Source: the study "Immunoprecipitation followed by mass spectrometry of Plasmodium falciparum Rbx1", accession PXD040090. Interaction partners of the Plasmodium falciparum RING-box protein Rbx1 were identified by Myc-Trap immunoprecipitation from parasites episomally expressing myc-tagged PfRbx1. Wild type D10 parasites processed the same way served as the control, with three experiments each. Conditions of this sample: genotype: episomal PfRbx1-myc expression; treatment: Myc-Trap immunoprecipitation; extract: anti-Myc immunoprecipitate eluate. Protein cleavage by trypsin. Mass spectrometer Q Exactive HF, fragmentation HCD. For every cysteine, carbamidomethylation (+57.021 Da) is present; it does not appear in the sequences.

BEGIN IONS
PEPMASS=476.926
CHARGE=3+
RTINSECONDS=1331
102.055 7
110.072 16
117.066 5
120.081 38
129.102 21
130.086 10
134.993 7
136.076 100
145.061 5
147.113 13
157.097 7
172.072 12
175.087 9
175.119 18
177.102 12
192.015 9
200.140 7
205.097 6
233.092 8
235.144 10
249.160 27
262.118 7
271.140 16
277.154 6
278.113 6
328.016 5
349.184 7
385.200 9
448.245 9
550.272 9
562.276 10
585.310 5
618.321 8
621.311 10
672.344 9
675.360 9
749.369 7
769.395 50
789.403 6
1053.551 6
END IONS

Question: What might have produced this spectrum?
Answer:
1. IYVGNLPSHVSSR, probability 99%

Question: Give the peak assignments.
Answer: 175.119: y1, 349.184: y3, 448.245: y4, 585.310: y5, 672.344: y6, 769.395: y7, 385.200: y7++, 1053.551: y10, 277.154: b2, 249.160: a2, 129.102: internal-VG-CO, 157.097: internal-VG, 172.072: internal-GN, 271.140: internal-VGN, 110.072: H immonium, 136.076: Y immonium

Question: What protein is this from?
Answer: Serine/arginine-rich splicing factor 1 (PF3D7_0517300, Q8I3T5), residues 10 to 22.

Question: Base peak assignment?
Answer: That's Y immonium at m/z 136.076, in other words the immonium ion of tyrosine.

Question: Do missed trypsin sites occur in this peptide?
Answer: There are none.

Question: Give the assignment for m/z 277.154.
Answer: m/z 277.154: b2, the first 2 residues (IY), charge 1+.